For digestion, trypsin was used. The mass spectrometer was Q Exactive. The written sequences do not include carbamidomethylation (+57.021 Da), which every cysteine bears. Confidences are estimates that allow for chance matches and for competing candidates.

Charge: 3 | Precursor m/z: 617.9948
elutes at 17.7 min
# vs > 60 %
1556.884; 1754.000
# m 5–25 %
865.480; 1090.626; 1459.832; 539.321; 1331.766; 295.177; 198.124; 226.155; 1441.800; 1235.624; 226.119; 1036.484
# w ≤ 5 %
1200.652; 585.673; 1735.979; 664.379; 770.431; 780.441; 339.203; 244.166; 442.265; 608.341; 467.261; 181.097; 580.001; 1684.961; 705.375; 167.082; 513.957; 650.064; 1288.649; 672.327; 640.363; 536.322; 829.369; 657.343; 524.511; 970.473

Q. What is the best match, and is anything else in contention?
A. {"S[+79.9663]KPQIQPKPQTPPPTK": "95%"}

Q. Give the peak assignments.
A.
198.124 → b2-H3PO4
226.119 → internal-PQ
226.155 → internal-KP
295.177 → b3-H3PO4
339.203 → internal-PQI
442.265 → y4
467.261 → internal-PQIQ
536.322 → b5-H3PO4
539.321 → y5
608.341 → b11-H3PO4 2+
640.363 → y6
657.343 → b11 2+
664.379 → b6-H3PO4
770.431 → y14-NH3 2+
865.480 → y8
970.473 → b8-NH3
1090.626 → y10
1331.766 → y12
1441.800 → y13-H2O
1459.832 → y13
1556.884 → y14
1684.961 → y15